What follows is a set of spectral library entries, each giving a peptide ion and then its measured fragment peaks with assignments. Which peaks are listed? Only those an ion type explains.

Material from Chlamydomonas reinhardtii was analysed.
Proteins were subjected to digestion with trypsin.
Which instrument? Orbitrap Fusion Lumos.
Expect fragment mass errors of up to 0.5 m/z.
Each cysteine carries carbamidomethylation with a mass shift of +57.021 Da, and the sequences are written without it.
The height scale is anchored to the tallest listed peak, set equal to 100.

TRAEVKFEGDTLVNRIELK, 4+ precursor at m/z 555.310
260.20 42 y2
416.74 31 b7 2+
430.27 18 a4
458.27 100 b4
459.21 26 b4 isotope
529.29 33 a5
543.34 18 y9 2+
557.34 92 b5
558.30 30 b5 isotope
629.37 27 y11 2+
685.41 69 b6
686.42 24 b6 isotope
693.90 22 y12 2+
767.87 21 y13 2+
772.48 27 y6
871.60 31 y7
872.53 16 y7 isotope
Estimated confidence: 0.99

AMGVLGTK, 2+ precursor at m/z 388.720
86.12 48 L/I immonium
104.04 27 M immonium
129.12 100 y1-H2O
147.13 40 y1
175.06 87 a2
203.08 14 b2
230.22 17 y2-H2O
242.21 17 b3-H2O
248.16 22 y2
287.19 14 y3-H2O
305.22 57 y3
400.24 22 y4-H2O
418.28 41 y4
419.40 8 y4 isotope
556.50 9 y6-H2O
574.41 88 y6
575.40 23 y6 isotope
705.45 16 y7
Estimated confidence: 0.99